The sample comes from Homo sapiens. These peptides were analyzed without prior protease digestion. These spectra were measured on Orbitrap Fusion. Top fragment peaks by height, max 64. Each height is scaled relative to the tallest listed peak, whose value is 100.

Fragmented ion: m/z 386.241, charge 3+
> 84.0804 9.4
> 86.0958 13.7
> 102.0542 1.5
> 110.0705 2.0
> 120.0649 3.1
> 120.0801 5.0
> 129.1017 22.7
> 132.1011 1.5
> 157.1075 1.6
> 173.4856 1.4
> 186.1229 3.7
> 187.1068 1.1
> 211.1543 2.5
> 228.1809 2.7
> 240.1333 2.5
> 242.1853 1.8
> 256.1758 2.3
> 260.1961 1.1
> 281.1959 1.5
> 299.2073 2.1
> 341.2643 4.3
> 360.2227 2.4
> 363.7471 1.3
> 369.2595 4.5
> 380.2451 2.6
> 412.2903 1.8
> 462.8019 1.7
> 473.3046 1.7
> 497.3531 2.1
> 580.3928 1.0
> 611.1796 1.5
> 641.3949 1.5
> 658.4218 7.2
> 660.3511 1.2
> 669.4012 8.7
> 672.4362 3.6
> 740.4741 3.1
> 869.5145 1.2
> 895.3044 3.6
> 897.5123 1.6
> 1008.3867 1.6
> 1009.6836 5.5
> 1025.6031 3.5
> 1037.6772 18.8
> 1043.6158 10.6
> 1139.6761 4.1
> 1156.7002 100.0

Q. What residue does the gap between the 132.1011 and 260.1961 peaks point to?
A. Gap 128.0950: lysine (K), residue mass 128.0950.

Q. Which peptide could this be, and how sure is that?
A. RVLKGDVEKL
ID confidence: very high
Alternatives: none

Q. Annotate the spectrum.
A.
* 132.1011 = y1
* 260.1961 = y2
* 660.3511 = y6
* 256.1758 = b2
* 369.2595 = b3
* 497.3531 = b4
* 669.4012 = b6
* 897.5123 = b8
* 1025.6031 = b9
* 242.1853 = y2-H2O
* 120.0801 = b2-NH3++
* 228.1809 = a2
* 341.2643 = a3
* 869.5145 = a8
* 1156.7002 = parent
* 84.0804 = immonium K-NH3
* 86.0958 = immonium L/I
* 102.0542 = immonium E

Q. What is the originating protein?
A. Actin-related protein 2 (ACTR2, P61160), residues 328 to 337.